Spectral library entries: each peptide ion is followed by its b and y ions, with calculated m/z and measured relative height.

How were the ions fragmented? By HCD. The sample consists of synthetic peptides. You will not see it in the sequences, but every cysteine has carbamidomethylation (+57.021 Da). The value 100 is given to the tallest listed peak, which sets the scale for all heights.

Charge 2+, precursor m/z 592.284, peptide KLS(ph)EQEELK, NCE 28
147.11 (61) = y1; 242.19 (66) = b2; 260.20 (100) = y2;
389.24 (18) = y3; 398.17 (1) = b6^2+; 409.18 (6) = b3;
518.28 (14) = y4; 538.23 (6) = b4; 646.34 (20) = y5;
666.29 (6) = b5; 775.38 (34) = y6; 795.33 (18) = b6;
924.37 (62) = b7; 942.38 (44) = y7; 1037.46 (29) = b8;
1055.47 (13) = y8

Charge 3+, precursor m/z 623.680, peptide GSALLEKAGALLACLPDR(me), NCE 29
189.13 (15) = y1; 201.11 (1) = y3^2+; 216.10 (7) = b3;
257.65 (1) = y4^2+; 304.16 (1) = y2; 329.18 (11) = b4;
337.67 (8) = y5^2+; 373.19 (6) = y6^2+; 401.21 (75) = y3;
429.73 (1) = y7^2+; 442.27 (9) = b5; 449.75 (4) = b10^2+;
506.30 (6) = b11^2+; 514.30 (39) = y4; 562.84 (7) = b12^2+;
571.31 (7) = b6; 598.36 (1) = b13^2+; 649.87 (7) = y12^2+;
674.33 (92) = y5; 714.39 (13) = y13^2+; 745.37 (100) = y6;
770.44 (5) = b8; 770.93 (14) = y14^2+; 827.46 (10) = b9;
858.45 (30) = y7; 862.99 (1) = y16^2+; 898.50 (31) = b10;
971.53 (4) = y8; 1011.58 (46) = b11; 1099.59 (5) = y10;
1124.67 (8) = b12; 1170.63 (4) = y11; 1195.70 (8) = b13;
1355.74 (1) = b14

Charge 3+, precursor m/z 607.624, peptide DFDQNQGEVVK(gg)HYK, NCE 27
147.11 (2) = y1; 263.10 (19) = b2; 310.18 (7) = y2;
378.13 (7) = b3; 394.72 (2) = y5^2+; 444.26 (3) = y6^2+;
447.24 (8) = y3; 506.19 (1) = b4; 537.29 (10) = y8^2+;
601.32 (7) = y9^2+; 658.34 (28) = y10^2+; 689.37 (11) = y4;
722.37 (14) = y11^2+; 779.88 (100) = y12^2+; 788.44 (10) = y5;
887.51 (7) = y6; 1016.55 (3) = y7; 1073.57 (14) = y8;
1201.63 (2) = y9; 1315.68 (2) = y10

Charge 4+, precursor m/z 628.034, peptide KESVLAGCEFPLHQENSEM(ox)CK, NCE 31
147.11 (8) = y1; 258.14 (9) = b2; 307.14 (11) = y2;
314.69 (6) = b6^2+; 343.20 (4) = b7^2+; 345.18 (1) = b3;
444.25 (30) = b4; 454.18 (9) = y3; 463.54 (5) = y11^3+;
512.56 (1) = y12^3+; 557.33 (51) = b5; 583.22 (3) = y4;
589.73 (39) = y9^2+; 608.92 (5) = y14^3+; 628.37 (50) = b6;
646.27 (8) = y10^2+; 670.25 (9) = y5; 685.39 (28) = b7;
694.80 (100) = y11^2+; 768.33 (56) = y12^2+; 784.30 (8) = y6;
832.86 (25) = y13^2+; 845.42 (11) = b8; 863.42 (1) = b15^2+;
912.87 (6) = y14^2+; 913.34 (16) = y7; 941.38 (14) = y15^2+;
974.46 (22) = b9; 976.90 (3) = y16^2+; 1041.40 (12) = y8;
1178.46 (8) = y9; 1291.54 (1) = y10; 1388.59 (2) = y11